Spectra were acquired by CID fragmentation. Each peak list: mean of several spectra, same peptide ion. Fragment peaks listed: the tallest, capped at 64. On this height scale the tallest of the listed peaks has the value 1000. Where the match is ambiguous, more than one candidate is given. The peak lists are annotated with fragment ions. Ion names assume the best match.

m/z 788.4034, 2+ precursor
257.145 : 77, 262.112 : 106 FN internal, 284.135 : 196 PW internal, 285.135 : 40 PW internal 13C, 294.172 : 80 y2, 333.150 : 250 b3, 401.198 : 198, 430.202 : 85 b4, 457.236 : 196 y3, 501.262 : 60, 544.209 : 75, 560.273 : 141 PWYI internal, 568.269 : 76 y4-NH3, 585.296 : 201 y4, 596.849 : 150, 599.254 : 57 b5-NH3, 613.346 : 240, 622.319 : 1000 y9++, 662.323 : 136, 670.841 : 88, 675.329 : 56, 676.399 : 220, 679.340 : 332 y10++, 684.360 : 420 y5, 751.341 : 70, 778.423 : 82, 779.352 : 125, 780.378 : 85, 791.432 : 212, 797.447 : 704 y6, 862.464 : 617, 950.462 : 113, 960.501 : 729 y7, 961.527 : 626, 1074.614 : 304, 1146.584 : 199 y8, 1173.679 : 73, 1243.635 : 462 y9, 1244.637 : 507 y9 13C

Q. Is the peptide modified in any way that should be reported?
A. None.

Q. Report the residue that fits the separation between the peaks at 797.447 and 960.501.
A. That is a gap of 163.054, so it matches tyrosine (Y) (residue mass 163.063).

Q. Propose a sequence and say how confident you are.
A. AFNPWYIVQYFK
Assignment confidence: very strong, 99%
Competing matches: none found

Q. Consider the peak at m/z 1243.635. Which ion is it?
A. m/z 1243.635, ion y9, the last 9 residues (PWYIVQYFK), charge 1+.

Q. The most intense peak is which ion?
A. It is y9++ at m/z 622.319: the last 9 residues (PWYIVQYFK), charge 2+.

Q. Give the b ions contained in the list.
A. b3 and b4.

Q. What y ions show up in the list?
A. y2, y3, y4, y5, y6, y7, y8, y9 and y10.